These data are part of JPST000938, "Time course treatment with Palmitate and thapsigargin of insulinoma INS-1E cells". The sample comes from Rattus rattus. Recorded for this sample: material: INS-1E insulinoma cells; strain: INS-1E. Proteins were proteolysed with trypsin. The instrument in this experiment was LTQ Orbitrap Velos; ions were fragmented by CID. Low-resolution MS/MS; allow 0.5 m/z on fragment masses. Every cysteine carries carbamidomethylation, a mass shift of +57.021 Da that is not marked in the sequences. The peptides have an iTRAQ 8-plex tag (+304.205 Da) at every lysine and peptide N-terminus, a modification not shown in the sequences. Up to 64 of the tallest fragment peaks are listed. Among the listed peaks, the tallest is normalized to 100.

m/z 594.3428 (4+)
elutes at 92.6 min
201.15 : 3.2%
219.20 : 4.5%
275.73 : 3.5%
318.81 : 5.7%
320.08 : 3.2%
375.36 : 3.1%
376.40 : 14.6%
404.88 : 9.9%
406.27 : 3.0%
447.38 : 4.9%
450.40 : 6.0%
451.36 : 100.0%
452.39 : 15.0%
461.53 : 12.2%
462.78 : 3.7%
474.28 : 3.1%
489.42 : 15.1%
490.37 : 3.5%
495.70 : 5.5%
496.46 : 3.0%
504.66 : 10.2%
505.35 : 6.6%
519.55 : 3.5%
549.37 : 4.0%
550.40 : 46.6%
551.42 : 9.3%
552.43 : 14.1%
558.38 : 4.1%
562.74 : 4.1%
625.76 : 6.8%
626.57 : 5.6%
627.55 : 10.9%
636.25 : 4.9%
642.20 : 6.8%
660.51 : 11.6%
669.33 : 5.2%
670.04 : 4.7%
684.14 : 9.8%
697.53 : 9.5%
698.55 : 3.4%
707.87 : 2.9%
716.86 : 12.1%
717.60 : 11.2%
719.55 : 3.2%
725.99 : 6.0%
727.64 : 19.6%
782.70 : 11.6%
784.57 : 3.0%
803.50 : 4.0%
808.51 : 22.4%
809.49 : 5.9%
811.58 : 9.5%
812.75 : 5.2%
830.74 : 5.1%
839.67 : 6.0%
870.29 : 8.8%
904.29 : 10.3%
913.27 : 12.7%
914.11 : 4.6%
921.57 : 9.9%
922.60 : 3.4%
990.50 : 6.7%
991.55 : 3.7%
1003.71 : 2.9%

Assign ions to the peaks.
451.36 -> y1 | 550.40 -> y2 | 275.73 -> y2^2+ | 697.53 -> y3 | 811.58 -> y4 | 627.55 -> y8^2+ | 684.14 -> y9^2+ | 727.64 -> y10^2+ | 870.29 -> y13^2+ | 376.40 -> b1 | 489.42 -> b2 | 808.51 -> b5 | 404.88 -> b5^2+ | 921.57 -> b6 | 725.99 -> b11^2+ | 782.70 -> b12^2+ | 839.67 -> b13^2+ | 913.27 -> b14^2+ | 552.43 -> b8-H2O^2+ | 660.51 -> b10-H2O^2+ | 716.86 -> b11-H2O^2+ | 904.29 -> b14-H2O^2+ | 461.53 -> b6^2+ or a2 | 452.39 -> y1 M+1 | 490.37 -> b2 M+1 | 551.42 -> y2 M+1 | 698.55 -> y3 M+1 | 809.49 -> b5 M+1 | 922.60 -> b6 M+1

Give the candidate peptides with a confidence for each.
ALM(+15.99)DGLSLESLLNFVK (0.99)